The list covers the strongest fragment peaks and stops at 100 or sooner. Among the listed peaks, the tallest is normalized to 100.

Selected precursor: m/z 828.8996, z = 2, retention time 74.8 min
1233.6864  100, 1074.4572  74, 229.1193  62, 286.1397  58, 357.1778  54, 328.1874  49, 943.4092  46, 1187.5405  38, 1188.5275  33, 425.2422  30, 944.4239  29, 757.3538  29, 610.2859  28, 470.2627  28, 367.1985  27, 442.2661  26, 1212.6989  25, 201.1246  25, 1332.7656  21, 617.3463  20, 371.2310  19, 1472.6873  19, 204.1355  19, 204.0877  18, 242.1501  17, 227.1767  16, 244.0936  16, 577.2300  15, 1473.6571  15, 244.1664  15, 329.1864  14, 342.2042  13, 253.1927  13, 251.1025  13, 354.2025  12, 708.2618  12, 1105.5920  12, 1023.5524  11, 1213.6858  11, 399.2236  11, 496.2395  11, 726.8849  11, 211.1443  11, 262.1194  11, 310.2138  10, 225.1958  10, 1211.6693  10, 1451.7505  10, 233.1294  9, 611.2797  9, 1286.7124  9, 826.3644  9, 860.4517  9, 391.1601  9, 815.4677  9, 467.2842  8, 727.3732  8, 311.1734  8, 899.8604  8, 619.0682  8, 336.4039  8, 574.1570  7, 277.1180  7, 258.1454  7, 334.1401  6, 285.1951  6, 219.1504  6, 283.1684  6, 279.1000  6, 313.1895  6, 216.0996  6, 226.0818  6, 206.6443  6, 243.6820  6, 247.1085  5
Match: ALGDLLMDAFNEYGK
Confidence: very strong, 99%
Chemical formula: C74H113N17O24S
Calculated monoisotopic mass: 1655.7865 Da
Error: -1.1 ppm
Share of listed intensity explained: 37%
Bonds covered: 11 of 14
Precursor neutral mass: 1655.785 Da
Ions assigned: [(204.1355, "y2"), (242.1501, "b3"), (286.1397, "int. LGD"), (334.1401, "int. DAF"), (342.2042, "int. DLL"), (357.1778, "b4"), (367.1985, "y3"), (391.1601, "int. FNE"), (399.2236, "int. LGDL"), (442.2661, "a5"), (470.2627, "b5"), (496.2395, "y4"), (610.2859, "y5"), (757.3538, "y6"), (943.4092, "y8"), (1074.4572, "y9"), (1187.5405, "y10"), (1472.6873, "y13")]

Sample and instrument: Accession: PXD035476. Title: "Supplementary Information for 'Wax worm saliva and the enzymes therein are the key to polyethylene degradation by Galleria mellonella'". In terms of species, the sample is from Galleria mellonella. Recorded for this sample: material: saliva; time: larva; medium: beeswax. Proteolytic enzyme: trypsin. Spectrometer: Q Exactive HF.